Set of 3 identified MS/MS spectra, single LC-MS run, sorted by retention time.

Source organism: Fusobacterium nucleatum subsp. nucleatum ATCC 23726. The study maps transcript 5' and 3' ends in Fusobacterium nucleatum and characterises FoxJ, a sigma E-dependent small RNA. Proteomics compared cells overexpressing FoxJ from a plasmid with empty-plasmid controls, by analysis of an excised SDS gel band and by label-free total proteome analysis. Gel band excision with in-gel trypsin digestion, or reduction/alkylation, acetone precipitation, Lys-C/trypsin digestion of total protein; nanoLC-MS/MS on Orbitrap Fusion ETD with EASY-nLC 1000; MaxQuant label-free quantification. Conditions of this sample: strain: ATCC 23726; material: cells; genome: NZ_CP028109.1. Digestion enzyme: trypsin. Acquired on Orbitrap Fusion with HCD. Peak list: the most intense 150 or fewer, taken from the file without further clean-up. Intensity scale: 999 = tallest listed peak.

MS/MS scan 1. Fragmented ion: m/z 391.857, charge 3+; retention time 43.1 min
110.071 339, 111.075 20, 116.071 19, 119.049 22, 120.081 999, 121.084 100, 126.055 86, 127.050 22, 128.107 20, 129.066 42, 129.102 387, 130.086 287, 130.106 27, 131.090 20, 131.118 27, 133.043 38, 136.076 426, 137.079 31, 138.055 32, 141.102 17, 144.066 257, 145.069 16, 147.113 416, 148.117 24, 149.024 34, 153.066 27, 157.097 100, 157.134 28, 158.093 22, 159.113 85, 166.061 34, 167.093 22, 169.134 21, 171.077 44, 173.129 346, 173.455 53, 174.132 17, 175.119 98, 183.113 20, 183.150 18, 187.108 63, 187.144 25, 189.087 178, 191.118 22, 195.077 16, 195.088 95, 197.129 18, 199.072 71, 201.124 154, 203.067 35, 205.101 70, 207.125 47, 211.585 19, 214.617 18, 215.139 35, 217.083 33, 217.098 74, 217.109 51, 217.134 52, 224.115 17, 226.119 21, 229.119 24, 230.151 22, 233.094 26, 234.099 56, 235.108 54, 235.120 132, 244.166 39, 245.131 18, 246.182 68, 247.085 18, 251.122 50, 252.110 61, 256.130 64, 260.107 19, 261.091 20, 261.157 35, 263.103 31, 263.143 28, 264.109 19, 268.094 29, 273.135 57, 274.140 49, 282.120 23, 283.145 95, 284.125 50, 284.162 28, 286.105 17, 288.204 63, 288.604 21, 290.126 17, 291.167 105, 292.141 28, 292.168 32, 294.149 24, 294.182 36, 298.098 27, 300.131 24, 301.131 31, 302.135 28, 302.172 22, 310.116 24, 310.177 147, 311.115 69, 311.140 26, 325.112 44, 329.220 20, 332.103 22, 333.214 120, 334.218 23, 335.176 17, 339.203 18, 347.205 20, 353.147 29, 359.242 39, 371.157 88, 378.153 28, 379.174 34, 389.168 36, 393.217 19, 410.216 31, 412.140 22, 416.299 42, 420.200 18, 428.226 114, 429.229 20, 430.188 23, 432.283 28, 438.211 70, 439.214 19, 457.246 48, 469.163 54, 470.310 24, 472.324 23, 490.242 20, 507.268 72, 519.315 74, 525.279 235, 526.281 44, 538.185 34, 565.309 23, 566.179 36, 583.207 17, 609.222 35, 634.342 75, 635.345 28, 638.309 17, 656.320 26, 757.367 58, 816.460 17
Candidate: DTSLTMPHGSK
Confidence in the match: very strong, 99%
Matched peaks:
* 110.071 = imm(H)
* 111.075 = imm(H) isotope
* 129.102 = y1-H2O
* 130.086 = y1-NH3
* 130.106 = y1-H2O isotope
* 131.090 = y1-NH3 isotope
* 147.113 = y1
* 148.117 = y1 isotope
* 189.087 = a2
* 199.072 = b2-H2O
* 214.617 = y4++
* 217.083 = b2
* 263.143 = y5++
* 264.109 = int. HGS-H2O
* 282.120 = int. HGS
* 284.162 = int. TSL-H2O
* 286.105 = b3-H2O
* 291.167 = y3
* 292.141 = int. PHG
* 292.168 = y3 isotope
* 302.172 = int. TSL
* 379.174 = int. PHGS
* 410.216 = y4-H2O
* 428.226 = y4
* 429.229 = y4 isotope
* 507.268 = y5-H2O
* 525.279 = y5
* 526.281 = y5 isotope
* 638.309 = y6-H2O
* 656.320 = y6
* 757.367 = y7
Apparently also in the isolation window: GGHC[Carbamidomethyl]GNMFYK/3 at m/z 390.83, with b3 252.110, y2 310.177, b4 412.140, y3 457.246, b5 469.163, b6 583.207

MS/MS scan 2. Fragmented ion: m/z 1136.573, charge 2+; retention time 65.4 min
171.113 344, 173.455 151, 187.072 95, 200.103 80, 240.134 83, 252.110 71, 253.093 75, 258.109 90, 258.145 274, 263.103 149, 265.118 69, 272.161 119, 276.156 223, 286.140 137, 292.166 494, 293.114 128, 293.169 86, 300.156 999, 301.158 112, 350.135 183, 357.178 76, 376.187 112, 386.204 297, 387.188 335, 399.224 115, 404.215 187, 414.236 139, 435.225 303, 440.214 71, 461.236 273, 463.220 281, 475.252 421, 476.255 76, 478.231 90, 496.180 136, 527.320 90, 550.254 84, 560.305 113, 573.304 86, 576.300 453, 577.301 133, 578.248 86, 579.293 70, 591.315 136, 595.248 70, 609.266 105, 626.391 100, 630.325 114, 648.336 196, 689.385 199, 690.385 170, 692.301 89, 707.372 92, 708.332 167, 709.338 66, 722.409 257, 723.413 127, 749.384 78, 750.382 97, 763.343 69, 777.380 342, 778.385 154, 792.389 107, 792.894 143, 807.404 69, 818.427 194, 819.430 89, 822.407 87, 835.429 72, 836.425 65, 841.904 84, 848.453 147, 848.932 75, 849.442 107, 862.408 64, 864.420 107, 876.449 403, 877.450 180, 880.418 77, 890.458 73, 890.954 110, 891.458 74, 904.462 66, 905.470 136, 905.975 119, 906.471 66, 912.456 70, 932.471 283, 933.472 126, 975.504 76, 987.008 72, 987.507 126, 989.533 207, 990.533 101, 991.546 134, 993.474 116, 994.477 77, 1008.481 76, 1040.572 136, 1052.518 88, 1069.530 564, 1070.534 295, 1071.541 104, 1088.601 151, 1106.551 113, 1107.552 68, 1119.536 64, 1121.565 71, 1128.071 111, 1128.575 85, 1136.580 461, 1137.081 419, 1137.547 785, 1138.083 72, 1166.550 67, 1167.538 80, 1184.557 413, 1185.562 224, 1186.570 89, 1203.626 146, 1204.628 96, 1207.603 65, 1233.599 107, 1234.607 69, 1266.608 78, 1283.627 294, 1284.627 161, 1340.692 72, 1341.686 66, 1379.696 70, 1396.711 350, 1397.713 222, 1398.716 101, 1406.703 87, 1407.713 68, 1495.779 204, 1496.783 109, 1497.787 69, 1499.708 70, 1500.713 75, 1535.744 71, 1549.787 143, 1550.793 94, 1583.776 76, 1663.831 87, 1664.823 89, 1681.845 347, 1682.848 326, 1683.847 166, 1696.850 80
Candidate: LGEYKGEVLVDHNELTAQEK
Confidence in the match: very strong, 99%
Matched peaks:
* 171.113 = b2
* 187.072 = int. GE
* 200.103 = int. AQ
* 252.110 = int. HN
* 253.093 = int. DH
* 258.109 = int. QE
* 258.145 = y2-H2O
* 265.118 = int. EY-CO
* 272.161 = a3
* 276.156 = y2
* 286.140 = int. GEV
* 292.166 = int. YK
* 293.114 = int. EY
* 293.169 = int. YK isotope
* 300.156 = b3
* 301.158 = b3 isotope
* 350.135 = int. GEY
* 357.178 = int. NEL
* 386.204 = y3-H2O
* 387.188 = y3-NH3
* 399.224 = int. GEVL
* 404.215 = y3
* 414.236 = int. KGEV
* 435.225 = a4
* 463.220 = b4
* 475.252 = y4
* 476.255 = y4 isotope
* 478.231 = int. GEYK
* 496.180 = int. DHNE
* 573.304 = b5-H2O
* 576.300 = y5
* 577.301 = y5 isotope
* 591.315 = b5
* 630.325 = b6-H2O
* 648.336 = b6
* 689.385 = y6
* 690.385 = y6 isotope
* 749.384 = a7
* 777.380 = b7
* 778.385 = b7 isotope
* 792.389 = b14++
* 792.894 = b14++ isotope
* 818.427 = y7
* 819.430 = y7 isotope
* 848.453 = a8
* 848.932 = b15++
* 876.449 = b8
* 877.450 = b8 isotope
* 890.458 = b16-H2O++
* 890.954 = b16-H2O++ isotope
* 891.458 = b16-H2O++ 2nd isotope
* 905.470 = y16++
* 905.975 = y16++ isotope
* 906.471 = y16++ 2nd isotope
* 932.471 = y8
* 933.472 = y8 isotope
* 987.008 = y17++
* 987.507 = y17++ isotope
* 989.533 = b9
* 990.533 = b9 isotope
* 1069.530 = y9
* 1070.534 = y9 isotope
* 1071.541 = y9 2nd isotope
* 1088.601 = b10
* 1128.071 = parent-NH3++
* 1128.575 = parent-NH3++ isotope
* 1136.580 = parent++
* 1137.081 = parent++ isotope
* 1166.550 = y10-H2O
* 1167.538 = y10-NH3
* 1184.557 = y10
* 1185.562 = y10 isotope
* 1186.570 = y10 2nd isotope
* 1203.626 = b11
* 1204.628 = b11 isotope
* 1266.608 = y11-NH3
* 1283.627 = y11
* 1284.627 = y11 isotope
* 1340.692 = b12
* 1341.686 = b12 isotope
* 1379.696 = y12-NH3
* 1396.711 = y12
* 1397.713 = y12 isotope
* 1398.716 = y12 2nd isotope
* 1495.779 = y13
* 1496.783 = y13 isotope
* 1497.787 = y13 2nd isotope
* 1583.776 = b14
* 1663.831 = y15-H2O
* 1664.823 = y15-H2O isotope
* 1681.845 = y15
* 1682.848 = y15 isotope
* 1683.847 = y15 2nd isotope
* 1696.850 = b15

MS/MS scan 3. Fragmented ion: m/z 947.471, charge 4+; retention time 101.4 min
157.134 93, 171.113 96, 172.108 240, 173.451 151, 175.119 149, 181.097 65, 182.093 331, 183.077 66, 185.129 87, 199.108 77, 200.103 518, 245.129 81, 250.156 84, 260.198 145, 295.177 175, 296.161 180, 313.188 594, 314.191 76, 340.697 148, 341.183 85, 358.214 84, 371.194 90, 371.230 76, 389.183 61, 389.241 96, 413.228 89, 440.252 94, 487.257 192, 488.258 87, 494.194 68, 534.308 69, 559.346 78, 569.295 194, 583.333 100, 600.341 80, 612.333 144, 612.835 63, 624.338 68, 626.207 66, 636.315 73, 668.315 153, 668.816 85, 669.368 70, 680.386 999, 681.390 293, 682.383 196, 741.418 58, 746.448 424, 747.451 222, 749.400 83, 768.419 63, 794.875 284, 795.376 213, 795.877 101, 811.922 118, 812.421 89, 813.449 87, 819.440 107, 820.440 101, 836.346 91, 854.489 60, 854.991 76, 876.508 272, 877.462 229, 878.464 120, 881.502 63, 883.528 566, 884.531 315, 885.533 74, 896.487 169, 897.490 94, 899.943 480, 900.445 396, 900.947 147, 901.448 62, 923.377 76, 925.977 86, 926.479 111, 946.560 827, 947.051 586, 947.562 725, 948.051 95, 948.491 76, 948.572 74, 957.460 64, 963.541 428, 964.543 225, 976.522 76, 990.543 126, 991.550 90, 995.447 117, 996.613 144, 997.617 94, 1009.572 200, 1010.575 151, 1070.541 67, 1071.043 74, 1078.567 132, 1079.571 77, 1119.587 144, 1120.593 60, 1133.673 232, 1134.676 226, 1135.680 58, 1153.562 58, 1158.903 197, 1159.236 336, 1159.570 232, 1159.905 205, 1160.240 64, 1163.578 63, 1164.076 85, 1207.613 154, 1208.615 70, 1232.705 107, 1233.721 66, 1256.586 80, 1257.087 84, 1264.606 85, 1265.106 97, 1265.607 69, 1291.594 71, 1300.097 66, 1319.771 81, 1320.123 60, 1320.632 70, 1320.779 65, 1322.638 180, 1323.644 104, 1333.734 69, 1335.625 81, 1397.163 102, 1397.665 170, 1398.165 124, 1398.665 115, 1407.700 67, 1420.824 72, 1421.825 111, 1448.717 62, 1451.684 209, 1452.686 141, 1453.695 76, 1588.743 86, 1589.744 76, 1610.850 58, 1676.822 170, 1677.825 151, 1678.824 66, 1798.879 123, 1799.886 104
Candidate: QAIPTIQEIHQSDADLLDPLHEDEDSPVPGLTHR
Confidence in the match: very strong, 99%
Matched peaks:
* 157.134 = int. AI-CO
* 171.113 = int. GL
* 172.108 = a2
* 175.119 = y1
* 181.097 = int. PT-H2O
* 182.093 = b2-H2O
* 183.077 = b2-NH3
* 185.129 = int. AI
* 199.108 = int. PT
* 200.103 = b2
* 295.177 = b3-H2O
* 296.161 = b3-NH3
* 313.188 = b3
* 314.191 = b3 isotope
* 340.697 = y6++
* 371.194 = int. IQE
* 413.228 = y3
* 440.252 = int. PTIQ
* 569.295 = int. PTIQE
* 583.333 = y5
* 680.386 = y6
* 681.390 = y6 isotope
* 682.383 = int. PTIQEI
* 794.875 = y14++
* 795.376 = y14++ isotope
* 795.877 = y14++ 2nd isotope
* 876.508 = y8
* 899.943 = y16++
* 900.445 = y16++ isotope
* 900.947 = y16++ 2nd isotope
* 901.448 = y16++ 3rd isotope
* 957.460 = y17++
* 963.541 = y9
* 964.543 = y9 isotope
* 1070.541 = y19++
* 1071.043 = y19++ isotope
* 1078.567 = y10
* 1079.571 = y10 isotope
* 1158.903 = y31+++
* 1159.236 = y31+++ isotope
* 1159.570 = y31+++ 2nd isotope
* 1159.905 = y31+++ 3rd isotope
* 1163.578 = y21++
* 1164.076 = y21++ isotope
* 1207.613 = y11
* 1208.615 = y11 isotope
* 1264.606 = y23++
* 1265.106 = y23++ isotope
* 1265.607 = y23++ 2nd isotope
* 1320.123 = y24-NH3++
* 1320.632 = y24-NH3++ isotope
* 1322.638 = y12
* 1323.644 = y12 isotope
* 1397.163 = y25++
* 1397.665 = y25++ isotope
* 1398.165 = y25++ 2nd isotope
* 1398.665 = y25++ 3rd isotope
* 1451.684 = y13
* 1452.686 = y13 isotope
* 1453.695 = y13 2nd isotope
* 1588.743 = y14
* 1589.744 = y14 isotope
* 1798.879 = y16
* 1799.886 = y16 isotope